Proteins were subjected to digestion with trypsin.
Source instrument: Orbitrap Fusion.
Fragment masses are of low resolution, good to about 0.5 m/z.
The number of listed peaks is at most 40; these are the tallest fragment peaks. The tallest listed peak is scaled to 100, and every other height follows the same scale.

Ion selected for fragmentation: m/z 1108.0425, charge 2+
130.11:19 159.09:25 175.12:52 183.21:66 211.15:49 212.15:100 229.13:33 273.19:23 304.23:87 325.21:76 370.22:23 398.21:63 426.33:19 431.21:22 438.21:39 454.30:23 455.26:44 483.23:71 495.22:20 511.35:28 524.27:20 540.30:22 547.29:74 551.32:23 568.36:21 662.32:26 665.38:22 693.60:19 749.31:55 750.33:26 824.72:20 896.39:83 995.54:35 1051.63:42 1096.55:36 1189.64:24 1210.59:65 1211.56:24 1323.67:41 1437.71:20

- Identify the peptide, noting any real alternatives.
  - IPNWGPINLNTVFSDQDER (very high, 99%)

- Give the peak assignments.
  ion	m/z
imm W	159.09
y1	175.12
a2	183.21
b2	211.15
y2	304.23
b3	325.21
b4	511.35
a5	540.30
y4	547.29
b5-NH3	551.32
b5	568.36
y5	662.32
b6	665.38
y6	749.31
y6 isotope	750.33
y14++	824.72
y7	896.39
y8	995.54
y18++	1051.63
y9	1096.55
y10	1210.59
y10 isotope	1211.56
y11	1323.67
y12	1437.71

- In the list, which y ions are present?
  y1, y2, y4, y5, y6, y7, y8, y9, y10, y11, y12, y14 and y18.

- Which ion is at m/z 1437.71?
  That peak, m/z 1437.71, is y12: the last 12 residues (NLNTVFSDQDER), charge 1+.